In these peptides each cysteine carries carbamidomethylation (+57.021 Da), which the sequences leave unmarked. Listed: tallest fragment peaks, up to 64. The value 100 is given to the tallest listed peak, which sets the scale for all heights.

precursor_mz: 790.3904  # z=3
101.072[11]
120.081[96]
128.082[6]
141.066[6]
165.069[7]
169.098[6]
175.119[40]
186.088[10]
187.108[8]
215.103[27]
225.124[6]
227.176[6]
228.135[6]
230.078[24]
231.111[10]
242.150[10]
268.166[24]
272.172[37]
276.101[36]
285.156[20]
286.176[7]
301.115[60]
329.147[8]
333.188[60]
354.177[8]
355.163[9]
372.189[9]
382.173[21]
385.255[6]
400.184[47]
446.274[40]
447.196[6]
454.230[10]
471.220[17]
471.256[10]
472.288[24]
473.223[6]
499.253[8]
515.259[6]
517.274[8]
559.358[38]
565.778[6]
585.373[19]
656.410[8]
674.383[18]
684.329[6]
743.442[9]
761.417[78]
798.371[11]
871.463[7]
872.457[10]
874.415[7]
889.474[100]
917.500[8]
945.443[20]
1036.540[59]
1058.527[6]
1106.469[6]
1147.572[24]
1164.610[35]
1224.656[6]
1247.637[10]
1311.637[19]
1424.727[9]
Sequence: VDGGAVANNFLM(ox)QFQSDILGTR
Chance of being right: 0.99
Other contenders: -
Elemental formula: C102H161N29O34S; Precursor error: +0.5 ppm; Backbone bonds with an ion: 17 of 21; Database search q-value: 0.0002; Precursor neutral mass: 2368.149 Da; Stretches of unproven order: V1-D2, A7-N8, G20-T21
Fragment matches: 101.07 (immonium Q), 120.08 (immonium F), 175.12 (y1), 186.09 (internal AN), 187.11 (a2), 215.10 (b2), 227.18 (internal IL), 228.14 (internal GAV), 230.08 (internal DGG), 242.15 (internal AVA), 276.10 (internal M(ox)Q), 285.16 (internal VAN), 301.12 (internal DGGA), 329.15 (b4), 333.19 (y3), 372.19 (a5), 382.17 (b5-H2O), 400.18 (b5), 446.27 (y4), 447.20 (internal ANNF), 471.26 (a6), 499.25 (b6), 559.36 (y5), 674.38 (y6), 684.33 (b8), 761.42 (y7), 798.37 (b9), 871.46 (y8-H2O), 872.46 (y8-NH3), 889.47 (y8), 945.44 (b10), 1036.54 (y9), 1058.53 (b11), 1147.57 (y10-NH3), 1164.61 (y10), 1247.64 (y11-CH4SO), 1311.64 (y11), 1424.73 (y12)

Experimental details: Peptides were generated by digestion with trypsin. Data were collected on Q Exactive HF.